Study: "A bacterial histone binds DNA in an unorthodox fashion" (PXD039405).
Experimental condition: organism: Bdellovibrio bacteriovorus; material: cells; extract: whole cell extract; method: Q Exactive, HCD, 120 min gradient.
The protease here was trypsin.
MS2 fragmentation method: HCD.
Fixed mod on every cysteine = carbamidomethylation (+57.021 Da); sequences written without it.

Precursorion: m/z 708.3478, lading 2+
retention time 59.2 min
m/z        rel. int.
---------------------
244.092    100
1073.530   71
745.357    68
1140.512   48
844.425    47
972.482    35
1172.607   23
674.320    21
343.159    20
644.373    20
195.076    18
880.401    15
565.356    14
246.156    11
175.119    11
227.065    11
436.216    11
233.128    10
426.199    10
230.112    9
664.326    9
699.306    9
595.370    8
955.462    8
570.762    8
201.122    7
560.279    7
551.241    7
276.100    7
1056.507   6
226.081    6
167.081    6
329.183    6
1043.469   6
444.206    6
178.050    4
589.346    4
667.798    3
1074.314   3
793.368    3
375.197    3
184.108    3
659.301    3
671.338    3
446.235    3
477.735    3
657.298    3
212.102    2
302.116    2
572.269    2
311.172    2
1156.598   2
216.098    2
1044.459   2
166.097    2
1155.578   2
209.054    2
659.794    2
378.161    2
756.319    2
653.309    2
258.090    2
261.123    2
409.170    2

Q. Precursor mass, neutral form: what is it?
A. 1414.681 Da, the result of (m/z minus 1.00728) times 2.

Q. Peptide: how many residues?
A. 13 residues long.

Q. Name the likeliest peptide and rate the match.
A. DQVTQVANNAEAR (confidence 0.99)

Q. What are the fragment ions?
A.
ion	m/z
y1	175.119
int. VT	201.122
int. TQ-H2O	212.102
a2	216.098
b2-H2O	226.081
b2-NH3	227.065
int. TQ	230.112
b2	244.092
y2	246.156
int. QVT-H2O	311.172
int. QVT	329.183
b3	343.159
y3	375.197
b4-H2O	426.199
b4	444.206
y4	446.235
y9-H2O 2+	477.735
y5	560.279
b5	572.269
y6-NH3	657.298
b6	671.338
y6	674.320
y7	745.357
y8	844.425
y9-NH3	955.462
y9	972.482
y10-NH3	1056.507
y10	1073.530
y11-NH3	1155.578
y11	1172.607
Probable co-eluting peptide: QM(+15.99)PYSELDSSSR/2 at m/z 708.31, with b2 276.100, y4 436.216, y5 551.241, y6 664.326, y7 793.368, y8 880.401, y9 1043.469, y10 1140.512